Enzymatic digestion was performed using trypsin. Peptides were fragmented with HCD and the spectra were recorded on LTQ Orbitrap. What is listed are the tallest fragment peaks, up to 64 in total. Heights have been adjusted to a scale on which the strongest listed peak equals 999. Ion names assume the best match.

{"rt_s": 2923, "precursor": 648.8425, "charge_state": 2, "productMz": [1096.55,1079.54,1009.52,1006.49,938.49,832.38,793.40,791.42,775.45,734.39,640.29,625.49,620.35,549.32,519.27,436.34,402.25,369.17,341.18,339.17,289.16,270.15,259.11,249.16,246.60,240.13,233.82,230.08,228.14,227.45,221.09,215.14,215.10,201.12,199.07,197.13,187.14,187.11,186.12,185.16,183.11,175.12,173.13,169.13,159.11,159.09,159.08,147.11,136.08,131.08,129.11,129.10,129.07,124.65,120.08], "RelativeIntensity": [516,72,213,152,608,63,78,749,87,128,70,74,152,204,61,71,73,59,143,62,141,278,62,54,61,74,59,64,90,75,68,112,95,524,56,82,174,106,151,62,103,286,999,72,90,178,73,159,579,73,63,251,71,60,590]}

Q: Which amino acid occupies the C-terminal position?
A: R, arginine.

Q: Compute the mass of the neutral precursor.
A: It is 1295.670 Da, since (m/z − 1.00728) × 2 gives that value.

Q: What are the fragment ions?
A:
ion	m/z
y_1 +R	175.12
y_2 +N	289.16
y_3 +L	402.25
y_4 +F	549.32
y_5 +A	620.35
y_6 +N	734.39
y_7 +G	791.42
y_8 +F	938.49
y_9 +A	1009.52
y_10 +S	1096.55
b_2 +SL	201.12
y_10-NH3	1079.54
b_2-H2O	183.11
b_3-H2O	270.15
b_4-H2O	341.18
a_2	173.13
internal-SA-CO	131.08
internal-SA	159.08
internal-LN	228.14
immonium F	120.08
immonium R	129.11

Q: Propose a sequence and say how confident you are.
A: SLSAFGNAFLNR, very high